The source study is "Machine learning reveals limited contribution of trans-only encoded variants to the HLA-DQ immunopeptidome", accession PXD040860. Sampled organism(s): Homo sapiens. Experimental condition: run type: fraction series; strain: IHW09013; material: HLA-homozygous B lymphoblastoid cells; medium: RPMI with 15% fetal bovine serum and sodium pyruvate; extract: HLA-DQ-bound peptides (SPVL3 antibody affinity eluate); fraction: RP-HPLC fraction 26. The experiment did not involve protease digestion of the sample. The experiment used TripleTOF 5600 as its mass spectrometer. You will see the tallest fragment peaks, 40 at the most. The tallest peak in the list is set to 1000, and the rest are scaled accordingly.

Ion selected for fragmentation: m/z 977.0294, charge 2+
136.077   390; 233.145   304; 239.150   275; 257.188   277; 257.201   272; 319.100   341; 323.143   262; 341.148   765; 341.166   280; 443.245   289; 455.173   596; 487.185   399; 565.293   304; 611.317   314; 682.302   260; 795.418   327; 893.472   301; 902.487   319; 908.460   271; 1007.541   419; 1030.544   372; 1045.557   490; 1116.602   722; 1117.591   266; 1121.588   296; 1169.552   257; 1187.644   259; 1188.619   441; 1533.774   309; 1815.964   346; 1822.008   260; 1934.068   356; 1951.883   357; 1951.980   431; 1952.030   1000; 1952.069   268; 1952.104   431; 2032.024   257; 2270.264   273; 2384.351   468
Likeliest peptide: IPMPENLLVNLNESKEL (fairly high, 90%)
PTMs: none
Calculated monoisotopic mass: 1952.0289 Da
Intensity explained: 18%
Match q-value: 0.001
From protein: Protein transport protein Sec24A (SEC24A, O95486)
Protein positions: 578-594
Taxon: Homo sapiens
Neutral mass: 1952.044 Da
Matched peaks:
ion	m/z
y9	1045.56
b9	1007.54
b7	795.42
b16-H2O++	902.49
b10	1121.59
b8	908.46
b6	682.30
b16	1822.01